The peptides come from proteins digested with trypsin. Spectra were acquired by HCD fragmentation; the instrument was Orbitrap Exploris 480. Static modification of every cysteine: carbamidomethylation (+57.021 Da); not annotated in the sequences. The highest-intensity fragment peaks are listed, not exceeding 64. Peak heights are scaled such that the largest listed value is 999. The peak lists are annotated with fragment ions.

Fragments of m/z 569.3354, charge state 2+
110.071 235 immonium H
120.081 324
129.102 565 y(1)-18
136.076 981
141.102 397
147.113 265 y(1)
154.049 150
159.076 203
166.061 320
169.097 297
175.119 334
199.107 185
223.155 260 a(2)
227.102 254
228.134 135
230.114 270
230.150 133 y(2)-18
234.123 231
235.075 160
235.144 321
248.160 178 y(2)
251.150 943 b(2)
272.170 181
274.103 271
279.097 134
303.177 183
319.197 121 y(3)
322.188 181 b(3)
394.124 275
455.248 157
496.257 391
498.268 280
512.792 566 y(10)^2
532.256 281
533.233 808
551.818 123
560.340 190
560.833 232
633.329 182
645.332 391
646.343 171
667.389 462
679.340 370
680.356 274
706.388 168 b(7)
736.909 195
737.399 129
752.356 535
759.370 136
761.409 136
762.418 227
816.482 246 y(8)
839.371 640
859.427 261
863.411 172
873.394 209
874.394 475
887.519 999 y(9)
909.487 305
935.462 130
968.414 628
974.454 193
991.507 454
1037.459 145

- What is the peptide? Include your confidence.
  1. LHAEAALLATK 99%
Probably mixed in: YDDVLNDQR/2 at m/z 569.26, with y(1) 175.119, b(2) 279.097, y(2) 303.177, b(3) 394.124, y(5) 645.332, y(7) 859.427, y(8) 974.454